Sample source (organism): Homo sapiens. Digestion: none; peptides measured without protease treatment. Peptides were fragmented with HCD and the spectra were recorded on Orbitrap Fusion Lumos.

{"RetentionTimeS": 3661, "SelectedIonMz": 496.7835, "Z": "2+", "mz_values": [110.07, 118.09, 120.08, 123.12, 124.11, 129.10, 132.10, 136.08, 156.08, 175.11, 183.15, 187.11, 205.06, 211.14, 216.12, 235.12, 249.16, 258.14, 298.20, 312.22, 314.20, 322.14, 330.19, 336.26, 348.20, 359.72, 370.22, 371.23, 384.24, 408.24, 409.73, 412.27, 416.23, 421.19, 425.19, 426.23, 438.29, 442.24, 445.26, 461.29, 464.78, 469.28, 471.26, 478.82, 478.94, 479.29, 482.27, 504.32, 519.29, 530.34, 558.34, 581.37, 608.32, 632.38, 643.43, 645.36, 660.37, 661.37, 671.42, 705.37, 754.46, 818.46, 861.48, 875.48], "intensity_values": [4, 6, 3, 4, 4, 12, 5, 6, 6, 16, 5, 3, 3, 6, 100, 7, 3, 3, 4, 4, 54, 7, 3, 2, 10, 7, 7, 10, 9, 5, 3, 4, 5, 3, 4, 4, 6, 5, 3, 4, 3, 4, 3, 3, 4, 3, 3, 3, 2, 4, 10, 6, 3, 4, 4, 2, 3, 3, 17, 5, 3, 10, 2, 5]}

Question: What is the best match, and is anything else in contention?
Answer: IPHPLIM(ox)GV
Confidence: very strong
Also possible: -

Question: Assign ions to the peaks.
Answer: 110.07 [imm(H)], 118.09 [y1], 175.11 [y2], 183.15 [a2], 211.14 [b2], 258.14 [y3-CH4SO], 322.14 [y3], 330.19 [b3-H2O], 348.20 [b3], 371.23 [y4-CH4SO], 409.73 [b7^2], 445.26 [b4], 461.29 [int HPLI], 464.78 [prec-CH4SO^2], 471.26 [int PLIM(ox)], 530.34 [a5], 558.34 [b5], 581.37 [y6-CH4SO], 643.43 [a6], 645.36 [y6], 671.42 [b6], 705.37 [int PHPLIM(ox)], 754.46 [b7-CH4SO], 818.46 [b7], 875.48 [b8]